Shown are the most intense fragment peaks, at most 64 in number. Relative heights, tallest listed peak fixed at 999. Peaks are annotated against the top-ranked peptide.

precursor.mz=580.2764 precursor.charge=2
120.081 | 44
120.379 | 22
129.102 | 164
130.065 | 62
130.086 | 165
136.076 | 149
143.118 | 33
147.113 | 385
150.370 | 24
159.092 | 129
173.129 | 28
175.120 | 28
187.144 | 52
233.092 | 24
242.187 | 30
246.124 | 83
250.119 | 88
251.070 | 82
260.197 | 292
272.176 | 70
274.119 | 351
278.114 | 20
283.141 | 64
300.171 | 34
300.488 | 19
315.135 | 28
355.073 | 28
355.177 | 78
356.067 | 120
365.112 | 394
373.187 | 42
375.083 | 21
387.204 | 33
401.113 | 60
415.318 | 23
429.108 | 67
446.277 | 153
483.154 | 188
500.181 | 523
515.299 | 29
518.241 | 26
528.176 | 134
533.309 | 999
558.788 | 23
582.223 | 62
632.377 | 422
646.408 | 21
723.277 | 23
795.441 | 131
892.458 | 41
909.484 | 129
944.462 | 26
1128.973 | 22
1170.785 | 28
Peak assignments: 533.309 y4, 500.181 a4, 632.377 y5, 365.112 b3, 147.113 y1, 274.119 internal SW, 260.197 y2, 130.086 y1-NH3, 129.102 y1-H2O, 446.277 y3, 136.076 Y immonium, 528.176 b4, 795.441 y6, 909.484 y7, 159.092 W immonium, 250.119 internal NY-CO, 246.124 internal SW-CO, 251.070 b2, 355.177 internal VSW-H2O, 272.176 internal WI-CO, 429.108 internal C[Trioxidation]NY, 373.187 internal VSW, 892.458 y7-NH3, 300.171 internal WI, 387.204 internal SWI, 242.187 y2-H2O, 515.299 y4-H2O, 278.114 internal NY
Call: VC[Trioxidation]NYVSWIK 0.90
Precursor mass error: +0.3 ppm
Bond coverage: 7 of 8
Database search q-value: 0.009
Taxon: Bos taurus
Precursor neutral mass: 1158.538 Da
Residues whose order the peaks leave open: V1-C2

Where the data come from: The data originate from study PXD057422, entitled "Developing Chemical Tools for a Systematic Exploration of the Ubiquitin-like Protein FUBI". organism=Homo sapiens. The sample: strain: HEK293T; material: cell lysate pulldown; extract: neutravidin affinity pulldown. Digested with trypsin. Measured on Orbitrap Exploris 480. Multiply charged fragments may be listed at their singly charged m/z, since the data were charge-deconvoluted.